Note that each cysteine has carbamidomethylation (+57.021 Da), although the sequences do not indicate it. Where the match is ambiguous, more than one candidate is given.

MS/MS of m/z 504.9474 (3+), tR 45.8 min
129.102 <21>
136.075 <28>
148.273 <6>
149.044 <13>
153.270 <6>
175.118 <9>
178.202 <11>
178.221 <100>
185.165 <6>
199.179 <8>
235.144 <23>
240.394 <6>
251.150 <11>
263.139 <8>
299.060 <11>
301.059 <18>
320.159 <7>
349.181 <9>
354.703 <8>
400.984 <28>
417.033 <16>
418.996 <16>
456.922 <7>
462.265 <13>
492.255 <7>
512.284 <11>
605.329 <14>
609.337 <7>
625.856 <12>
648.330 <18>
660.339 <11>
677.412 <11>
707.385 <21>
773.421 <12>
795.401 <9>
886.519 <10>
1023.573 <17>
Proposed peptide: VYVQHLLK(gg)QDR - almost certain
Elemental formula: C67H109N21O19
Monoisotopic mass: 1511.8209 Da
Share of listed intensity explained: 29%
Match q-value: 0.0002
Protein: NADPH--cytochrome P450 reductase (POR, P16435)
Position in protein: 603-613
Taxon: Homo sapiens
Measured neutral mass: 1511.820 Da
Order not fixed by the main ion series: V3-Q4, K8-D10
Fragment annotation: 136.075 Imm-Y, 175.118 y1, 235.144 a2, 263.139 b2, 512.284 y7++, 625.856 y9++, 660.339 y4, 707.385 y10++, 773.421 y5, 886.519 y6, 1023.573 y7

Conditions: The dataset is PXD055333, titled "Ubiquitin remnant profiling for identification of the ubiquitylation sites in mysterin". Sample: Homo sapiens. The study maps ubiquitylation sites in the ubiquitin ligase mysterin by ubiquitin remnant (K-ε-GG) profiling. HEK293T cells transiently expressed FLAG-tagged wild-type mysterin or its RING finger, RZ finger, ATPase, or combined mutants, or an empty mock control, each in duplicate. Sample conditions: strain: HEK293T; material: cells; genotype: mysterin ATPase mutant (K2426A/K2775A) overexpression; extract: K-ε-GG ubiquitin remnant peptide enrichment. Proteins were proteolysed with trypsin. The spectra come from Orbitrap Fusion Lumos, and fragmentation was by HCD.